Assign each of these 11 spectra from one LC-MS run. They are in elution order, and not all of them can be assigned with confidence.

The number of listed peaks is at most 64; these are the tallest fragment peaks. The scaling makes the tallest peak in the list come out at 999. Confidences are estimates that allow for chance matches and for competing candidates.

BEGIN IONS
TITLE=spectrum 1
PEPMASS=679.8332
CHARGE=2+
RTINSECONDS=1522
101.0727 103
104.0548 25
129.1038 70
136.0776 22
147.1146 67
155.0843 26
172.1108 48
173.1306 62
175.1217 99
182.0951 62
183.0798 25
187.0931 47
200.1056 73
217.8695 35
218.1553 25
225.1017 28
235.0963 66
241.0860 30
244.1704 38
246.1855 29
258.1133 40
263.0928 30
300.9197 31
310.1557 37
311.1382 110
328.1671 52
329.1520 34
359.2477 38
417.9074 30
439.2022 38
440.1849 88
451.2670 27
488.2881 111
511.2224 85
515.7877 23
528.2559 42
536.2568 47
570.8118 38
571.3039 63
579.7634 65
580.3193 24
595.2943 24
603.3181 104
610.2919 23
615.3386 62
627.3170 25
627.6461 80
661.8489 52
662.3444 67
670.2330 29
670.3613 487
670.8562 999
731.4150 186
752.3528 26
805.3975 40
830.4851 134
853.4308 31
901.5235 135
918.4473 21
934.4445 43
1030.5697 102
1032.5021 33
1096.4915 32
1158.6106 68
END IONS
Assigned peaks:
- 147.1146: y1
- 246.1855: y2
- 805.3975: y7
- 934.4445: y8
- 536.2568: y9^2
- 579.7634: y10^2
- 129.1038: y1-H2O
- 627.3170: y11-H2O^2
- 173.1306: a2
- 101.0727: imm Q
Proposed peptide: SISHEAC(cam)EAQVK
Estimated confidence: 0.90
Modifications: carbamidomethylation on C7; Elemental formula: C55H91N17O21S; Protein's organism: Carnobacterium maltaromaticum; Neutral mass: 1357.652 Da; Residues whose order the peaks leave open: S1-I2, A6-Q10
Further peaks fit a co-eluting peptide: QAQEAVKDEAIR (2+), giving y1 175.1217, b2 200.1056, b3 328.1671, y3 359.2477, y4 488.2881, y5 603.3181, y6 731.4150, y7 830.4851, y8 901.5235, y9 1030.5697

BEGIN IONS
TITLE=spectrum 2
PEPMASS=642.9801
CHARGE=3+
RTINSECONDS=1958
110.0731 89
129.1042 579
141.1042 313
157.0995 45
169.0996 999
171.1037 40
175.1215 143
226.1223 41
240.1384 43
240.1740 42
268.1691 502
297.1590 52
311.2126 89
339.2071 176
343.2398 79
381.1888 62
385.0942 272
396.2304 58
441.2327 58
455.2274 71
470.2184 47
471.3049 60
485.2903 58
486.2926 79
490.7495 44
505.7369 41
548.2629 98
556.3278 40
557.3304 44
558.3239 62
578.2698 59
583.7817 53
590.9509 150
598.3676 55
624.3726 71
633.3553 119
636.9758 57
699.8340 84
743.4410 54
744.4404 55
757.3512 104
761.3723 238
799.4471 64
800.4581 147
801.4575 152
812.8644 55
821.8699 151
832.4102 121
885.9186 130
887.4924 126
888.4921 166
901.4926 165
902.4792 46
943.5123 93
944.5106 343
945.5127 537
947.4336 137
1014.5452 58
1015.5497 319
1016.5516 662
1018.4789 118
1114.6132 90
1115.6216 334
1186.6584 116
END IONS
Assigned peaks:
- 175.1215: y1
- 761.3723: y6
- 381.1888: y6^2
- 832.4102: y7
- 947.4336: y8
- 1018.4789: y9
- 578.2698: y10^2
- 699.8340: y13^2
- 757.3512: y14^2
- 821.8699: y15^2
- 885.9186: y16^2
- 590.9509: y16^3
- 157.0995: b2
- 455.2274: b9^2
- 490.7495: b10^2
- 548.2629: b11^2
- 583.7817: b12^2
- 812.8644: y15-H2O^2
- 268.1691: b3-NH3
- 396.2304: b4-H2O
- 129.1042: a2
- 636.9758: precursor-H2O^3
- 110.0731: imm H
Proposed peptide: GVKEDVGSHADAPTLC(cam)DR
Estimated confidence: 0.99
Modifications: carbamidomethylation on C16; Elemental formula: C78H127N25O30S; Protein's organism: Carnobacterium maltaromaticum; Neutral mass: 1925.918 Da; Residues whose order the peaks leave open: G1-V2, V6-S8, P13-D17

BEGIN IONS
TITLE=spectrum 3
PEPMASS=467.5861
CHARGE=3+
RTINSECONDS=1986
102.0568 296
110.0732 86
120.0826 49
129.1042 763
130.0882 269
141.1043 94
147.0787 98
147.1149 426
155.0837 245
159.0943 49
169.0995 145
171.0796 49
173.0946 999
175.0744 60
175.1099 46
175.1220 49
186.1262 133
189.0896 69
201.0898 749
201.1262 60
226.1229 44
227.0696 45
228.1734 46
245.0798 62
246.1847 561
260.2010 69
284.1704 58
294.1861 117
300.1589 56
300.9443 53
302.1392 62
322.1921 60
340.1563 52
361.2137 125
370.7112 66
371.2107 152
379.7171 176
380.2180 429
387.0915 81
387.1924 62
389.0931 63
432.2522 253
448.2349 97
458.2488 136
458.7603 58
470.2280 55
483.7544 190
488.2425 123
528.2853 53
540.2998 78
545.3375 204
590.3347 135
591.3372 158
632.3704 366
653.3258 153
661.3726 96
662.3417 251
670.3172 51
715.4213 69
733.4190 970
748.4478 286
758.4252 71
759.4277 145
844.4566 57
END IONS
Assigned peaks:
- 147.1149: y1
- 130.0882: y1-NH3
- 528.2853: y5-H2O
- 175.1099: a2
- 110.0732: imm H
Proposed peptide: TTM(ox)ALHAIAEAQK
Estimated confidence: 0.60
Neutral mass: 1399.736 Da

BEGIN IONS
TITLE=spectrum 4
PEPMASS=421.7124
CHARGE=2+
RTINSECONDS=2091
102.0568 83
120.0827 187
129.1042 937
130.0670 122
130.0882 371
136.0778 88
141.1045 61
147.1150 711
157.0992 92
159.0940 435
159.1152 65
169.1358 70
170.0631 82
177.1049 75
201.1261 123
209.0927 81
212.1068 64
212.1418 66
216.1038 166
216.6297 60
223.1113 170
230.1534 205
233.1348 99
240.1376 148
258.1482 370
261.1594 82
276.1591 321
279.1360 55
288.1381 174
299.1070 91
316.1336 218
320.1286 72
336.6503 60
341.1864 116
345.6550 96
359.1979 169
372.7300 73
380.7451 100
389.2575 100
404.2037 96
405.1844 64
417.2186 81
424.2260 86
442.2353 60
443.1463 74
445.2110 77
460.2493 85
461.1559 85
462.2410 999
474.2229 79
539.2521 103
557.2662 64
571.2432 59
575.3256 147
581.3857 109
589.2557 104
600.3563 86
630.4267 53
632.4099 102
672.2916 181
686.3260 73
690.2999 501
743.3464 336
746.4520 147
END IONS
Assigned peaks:
- 147.1150: y1
- 261.1594: y2
- 424.2260: y3
- 539.2521: y4
- 686.3260: y5
- 743.3464: y6
- 157.0992: b2
- 130.0882: y1-NH3
- 129.1042: a2
- 320.1286: int(GFD)
- 120.0827: imm F
- 136.0778: imm Y
Proposed peptide: VGFDYNK
Estimated confidence: 0.99
Modifications: none; Elemental formula: C39H55N9O12; Protein's organism: Carnobacterium maltaromaticum; Neutral mass: 841.410 Da; Residues whose order the peaks leave open: none

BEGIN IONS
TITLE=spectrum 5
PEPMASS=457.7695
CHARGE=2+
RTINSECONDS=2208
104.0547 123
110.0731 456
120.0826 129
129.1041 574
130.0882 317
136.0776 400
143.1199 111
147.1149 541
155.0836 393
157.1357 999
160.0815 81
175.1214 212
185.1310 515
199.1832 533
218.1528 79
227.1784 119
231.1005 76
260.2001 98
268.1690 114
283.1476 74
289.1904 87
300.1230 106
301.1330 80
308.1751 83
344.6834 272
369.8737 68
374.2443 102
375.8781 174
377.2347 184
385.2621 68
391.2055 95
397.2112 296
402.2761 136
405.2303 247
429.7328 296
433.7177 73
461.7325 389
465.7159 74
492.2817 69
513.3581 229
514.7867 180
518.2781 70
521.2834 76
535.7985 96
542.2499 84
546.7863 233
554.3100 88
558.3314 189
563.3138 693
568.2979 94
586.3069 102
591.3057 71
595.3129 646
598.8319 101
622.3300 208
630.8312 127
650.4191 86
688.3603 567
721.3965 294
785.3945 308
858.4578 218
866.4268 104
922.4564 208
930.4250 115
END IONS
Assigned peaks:
- 147.1149: y1
- 591.3057: y5
- 688.3603: y6
- 344.6834: y6^2
- 227.1784: b2
- 129.1041: y1-H2O
- 130.0882: y1-NH3
- 199.1832: a2
Proposed peptide: IIPSDIEK
Estimated confidence: 0.90
Modifications: none; Elemental formula: C41H71N9O14; Protein's organism: Carnobacterium maltaromaticum; Neutral mass: 913.524 Da; Residues whose order the peaks leave open: S4-E7
Further peaks fit a co-eluting peptide: IAPGIHYTM(ox)GGIK (3+), giving b2 185.1310, y2 260.2001, y4 374.2443, y5 521.2834, y6 622.3300, y7 785.3945, y8 922.4564

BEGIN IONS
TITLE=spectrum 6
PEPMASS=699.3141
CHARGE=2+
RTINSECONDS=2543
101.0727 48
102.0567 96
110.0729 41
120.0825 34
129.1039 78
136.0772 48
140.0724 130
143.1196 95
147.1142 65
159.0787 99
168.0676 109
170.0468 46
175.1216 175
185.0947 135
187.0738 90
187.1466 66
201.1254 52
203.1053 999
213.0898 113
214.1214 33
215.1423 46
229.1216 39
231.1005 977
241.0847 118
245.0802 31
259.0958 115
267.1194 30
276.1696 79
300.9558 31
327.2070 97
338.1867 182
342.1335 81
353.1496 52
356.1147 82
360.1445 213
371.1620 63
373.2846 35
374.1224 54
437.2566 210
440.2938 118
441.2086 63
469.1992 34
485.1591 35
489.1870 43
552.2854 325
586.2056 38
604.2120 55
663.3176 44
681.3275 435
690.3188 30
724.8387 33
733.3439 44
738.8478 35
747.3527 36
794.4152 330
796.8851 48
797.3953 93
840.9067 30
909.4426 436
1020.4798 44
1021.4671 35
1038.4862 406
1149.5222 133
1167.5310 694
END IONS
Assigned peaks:
- 175.1216: y1
- 338.1867: y2
- 437.2566: y3
- 552.2854: y4
- 681.3275: y5
- 794.4152: y6
- 909.4426: y7
- 1038.4862: y8
- 1167.5310: y9
- 231.1005: b2
- 360.1445: b3
- 489.1870: b4
- 604.2120: b5
- 663.3176: y5-H2O
- 1020.4798: y8-H2O
- 1021.4671: y8-NH3
- 1149.5222: y9-H2O
- 213.0898: b2-H2O
- 342.1335: b3-H2O
- 586.2056: b5-H2O
- 203.1053: a2
- 201.1254: int(DL-CO)
- 229.1216: int(DL)
- 241.0847: int(EE-H2O)
- 245.0802: int(ED)
- 259.0958: int(EE)
- 356.1147: int(EED-H2O)
- 374.1224: int(EED)
- 102.0567: imm E
- 136.0772: imm Y
Proposed peptide: TEEEDLEDVYR
Estimated confidence: 0.99
Modifications: none; Elemental formula: C58H88N14O26; Neutral mass: 1396.614 Da; Residues whose order the peaks leave open: T1-E2

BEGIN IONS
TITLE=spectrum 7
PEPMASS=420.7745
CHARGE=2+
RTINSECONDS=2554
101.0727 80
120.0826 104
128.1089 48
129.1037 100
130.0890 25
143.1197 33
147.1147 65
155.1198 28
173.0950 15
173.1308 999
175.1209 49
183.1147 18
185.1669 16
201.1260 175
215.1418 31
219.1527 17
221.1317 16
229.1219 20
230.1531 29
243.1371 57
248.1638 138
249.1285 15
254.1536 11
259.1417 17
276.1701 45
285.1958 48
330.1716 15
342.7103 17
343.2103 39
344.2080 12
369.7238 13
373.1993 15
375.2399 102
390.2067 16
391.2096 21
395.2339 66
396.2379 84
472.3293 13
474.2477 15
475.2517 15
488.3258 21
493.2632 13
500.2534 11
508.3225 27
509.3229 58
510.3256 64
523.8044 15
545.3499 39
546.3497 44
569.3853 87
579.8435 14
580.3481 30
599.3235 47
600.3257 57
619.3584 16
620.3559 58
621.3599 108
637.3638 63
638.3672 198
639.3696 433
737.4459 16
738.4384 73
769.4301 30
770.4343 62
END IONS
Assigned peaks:
- 175.1209: y1
- 472.3293: y4
- 569.3853: y5
- 285.1958: y5^2
- 173.0950: b2
- 254.1536: b3-H2O
Proposed peptide: ATVPAIIR
Estimated confidence: 0.90
Modifications: none; Elemental formula: C38H69N11O10; Protein's organism: Carnobacterium maltaromaticum; Neutral mass: 839.534 Da; Residues whose order the peaks leave open: A1-T2, A5-I7
Further peaks fit a co-eluting peptide: TVELFTK (2+), giving y1 147.1147, b2 201.1260, y2 248.1638, b3 330.1716, y3 395.2339, y4 508.3225, y5 637.3638

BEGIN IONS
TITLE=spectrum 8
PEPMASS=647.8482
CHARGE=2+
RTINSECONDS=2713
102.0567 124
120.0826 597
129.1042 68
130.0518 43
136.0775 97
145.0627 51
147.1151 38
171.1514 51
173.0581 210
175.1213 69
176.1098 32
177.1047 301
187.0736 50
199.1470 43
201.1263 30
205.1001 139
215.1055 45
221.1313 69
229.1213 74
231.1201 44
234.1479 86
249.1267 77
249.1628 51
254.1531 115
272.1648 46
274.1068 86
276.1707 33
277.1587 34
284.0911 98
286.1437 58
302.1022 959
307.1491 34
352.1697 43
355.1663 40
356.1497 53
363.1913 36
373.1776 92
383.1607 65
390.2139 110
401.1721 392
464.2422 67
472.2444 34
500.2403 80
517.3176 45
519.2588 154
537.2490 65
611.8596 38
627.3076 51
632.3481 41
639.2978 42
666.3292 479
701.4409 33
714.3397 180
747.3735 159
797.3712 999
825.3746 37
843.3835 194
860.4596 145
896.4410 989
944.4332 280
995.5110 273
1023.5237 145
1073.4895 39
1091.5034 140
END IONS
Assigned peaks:
- 175.1213: y1
- 517.3176: y5
- 632.3481: y6
- 747.3735: y7
- 860.4596: y8
- 1023.5237: y9
- 272.1648: b3
- 254.1531: b3-H2O
- 136.0775: imm Y
Proposed peptide: ASIYIDDTAGIR
Estimated confidence: 0.90
Modifications: none; Elemental formula: C56H91N15O20; Protein's organism: Carnobacterium maltaromaticum; Neutral mass: 1293.682 Da; Residues whose order the peaks leave open: A1-I3, T8-I11
Further peaks fit a co-eluting peptide: GFFTESYTESK (2+), giving y1 147.1151, b2 205.1001, y2 234.1479, b3 352.1697, y3 363.1913, y4 464.2422, y5 627.3076, y6 714.3397, y7 843.3835, y8 944.4332, y9 1091.5034

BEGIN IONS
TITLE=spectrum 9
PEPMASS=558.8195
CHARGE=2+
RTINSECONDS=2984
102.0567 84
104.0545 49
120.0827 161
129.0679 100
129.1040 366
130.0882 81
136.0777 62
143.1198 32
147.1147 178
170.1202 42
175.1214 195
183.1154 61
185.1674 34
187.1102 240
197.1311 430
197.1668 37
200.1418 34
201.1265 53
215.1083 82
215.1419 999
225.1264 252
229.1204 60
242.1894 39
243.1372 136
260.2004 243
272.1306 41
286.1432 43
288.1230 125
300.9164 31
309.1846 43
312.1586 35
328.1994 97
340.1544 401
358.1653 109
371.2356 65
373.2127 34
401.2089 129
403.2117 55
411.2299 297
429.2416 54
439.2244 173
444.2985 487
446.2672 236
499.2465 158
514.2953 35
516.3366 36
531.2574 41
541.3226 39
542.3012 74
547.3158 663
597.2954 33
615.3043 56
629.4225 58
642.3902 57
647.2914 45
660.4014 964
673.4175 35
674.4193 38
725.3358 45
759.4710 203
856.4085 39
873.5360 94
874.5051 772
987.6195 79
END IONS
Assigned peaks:
- 147.1147: y1
- 260.2004: y2
- 446.2672: y4
- 547.3158: y5
- 660.4014: y6
- 759.4710: y7
- 874.5051: y8
- 243.1372: b2
- 358.1653: b3
- 129.1040: y1-H2O
- 130.0882: y1-NH3
- 242.1894: y2-H2O
- 371.2356: y3-H2O
- 429.2416: y4-NH3
- 642.3902: y6-H2O
- 225.1264: b2-H2O
- 340.1544: b3-H2O
- 439.2244: b4-H2O
- 102.0567: a1
- 215.1419: a2
- 201.1265: int(ID-CO)
- 229.1204: int(ID)
- 288.1230: int(TGE)
- 401.2089: int(LTGE)
Proposed peptide: EIDVLTGEIK
Estimated confidence: 0.99
Modifications: none; Elemental formula: C49H85N11O18; Protein's organism: Carnobacterium maltaromaticum; Neutral mass: 1115.624 Da; Residues whose order the peaks leave open: E1-I2, G7-E8

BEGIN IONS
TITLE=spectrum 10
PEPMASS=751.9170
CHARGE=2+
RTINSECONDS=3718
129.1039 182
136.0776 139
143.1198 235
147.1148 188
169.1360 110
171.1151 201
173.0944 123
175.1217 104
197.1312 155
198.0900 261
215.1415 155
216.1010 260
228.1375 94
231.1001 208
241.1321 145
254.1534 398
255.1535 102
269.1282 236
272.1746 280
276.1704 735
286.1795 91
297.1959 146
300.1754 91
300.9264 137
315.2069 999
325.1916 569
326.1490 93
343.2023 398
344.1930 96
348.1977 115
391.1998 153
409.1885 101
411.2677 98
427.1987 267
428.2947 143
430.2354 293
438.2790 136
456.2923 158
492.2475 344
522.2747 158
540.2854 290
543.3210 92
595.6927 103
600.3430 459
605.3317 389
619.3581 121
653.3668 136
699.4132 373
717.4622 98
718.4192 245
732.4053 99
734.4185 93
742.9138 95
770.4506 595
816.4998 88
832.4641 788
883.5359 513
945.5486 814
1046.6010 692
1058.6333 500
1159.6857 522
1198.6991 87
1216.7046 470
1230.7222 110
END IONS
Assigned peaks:
- 175.1217: y1
- 276.1704: y2
- 391.1998: y3
- 492.2475: y4
- 605.3317: y5
- 718.4192: y6
- 832.4641: y7
- 945.5486: y8
- 1058.6333: y9
- 1159.6857: y10
- 1216.7046: y11
- 216.1010: b3
- 1198.6991: y11-H2O
- 600.3430: y11-NH3^2
- 198.0900: b3-H2O
- 269.1282: b4-H2O
- 326.1490: b5-H2O
- 427.1987: b6-H2O
- 540.2854: b7-H2O
- 653.3668: b8-H2O
- 742.9138: precursor-H2O^2
- 173.0944: int(TA)
- 197.1312: int(TL-H2O)
- 215.1415: int(TL)
- 228.1375: int(LN)
Proposed peptide: GGTAGTLLNLLTDTR
Estimated confidence: 0.90
Modifications: none; Elemental formula: C63H111N19O23; Protein's organism: Carnobacterium maltaromaticum; Neutral mass: 1501.819 Da; Residues whose order the peaks leave open: G1-T3
Further peaks fit a co-eluting peptide: GLTALYLAVGLDPAK (2+), giving y1 147.1148, b2 171.1151, y3 315.2069, b4 343.2023, y4 430.2354, y5 543.3210, b6 619.3581, y7 699.4132, y8 770.4506, y9 883.5359, y10 1046.6010, y12 1230.7222

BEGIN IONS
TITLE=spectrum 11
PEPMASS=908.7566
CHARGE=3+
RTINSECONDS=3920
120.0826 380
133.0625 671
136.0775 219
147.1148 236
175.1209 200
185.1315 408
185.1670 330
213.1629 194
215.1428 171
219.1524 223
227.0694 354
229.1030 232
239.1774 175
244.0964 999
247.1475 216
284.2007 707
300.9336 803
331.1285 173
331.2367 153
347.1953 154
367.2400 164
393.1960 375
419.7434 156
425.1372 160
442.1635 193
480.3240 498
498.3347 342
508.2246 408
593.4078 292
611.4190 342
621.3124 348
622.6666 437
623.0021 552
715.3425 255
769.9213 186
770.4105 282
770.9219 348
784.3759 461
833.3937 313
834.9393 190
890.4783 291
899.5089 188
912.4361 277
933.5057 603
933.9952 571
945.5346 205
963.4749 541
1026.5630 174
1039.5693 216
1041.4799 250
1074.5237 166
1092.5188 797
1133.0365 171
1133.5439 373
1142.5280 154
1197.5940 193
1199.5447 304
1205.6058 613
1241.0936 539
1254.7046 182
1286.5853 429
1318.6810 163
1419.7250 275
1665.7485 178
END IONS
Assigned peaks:
- 175.1209: y1
- 393.1960: y3
- 508.2246: y4
- 621.3124: y5
- 784.3759: y6
- 912.4361: y7
- 1041.4799: y8
- 1142.5280: y9
- 1199.5447: y10
- 1286.5853: y11
- 833.3937: y14^2
- 1241.0936: y21^2
- 244.0964: b2
- 331.1285: b3
- 227.0694: b2-NH3
- 442.1635: b4-H2O
- 136.0775: imm Y
Proposed peptide: DQSEMQNLIHELSGTEQYIDSMR
Estimated confidence: 0.99
Modifications: none; Elemental formula: C112H178N32O43S2; Protein's organism: Carnobacterium maltaromaticum; Neutral mass: 2723.248 Da; Residues whose order the peaks leave open: D1-Q2, E4-I9, H10-L12, S21-M22

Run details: The sample: material: bacterial cells; medium: meat simulation medium; time: exponential growth phase. Proteolysis: trypsin. Instrument and fragmentation method: Q Exactive HF-X, HCD.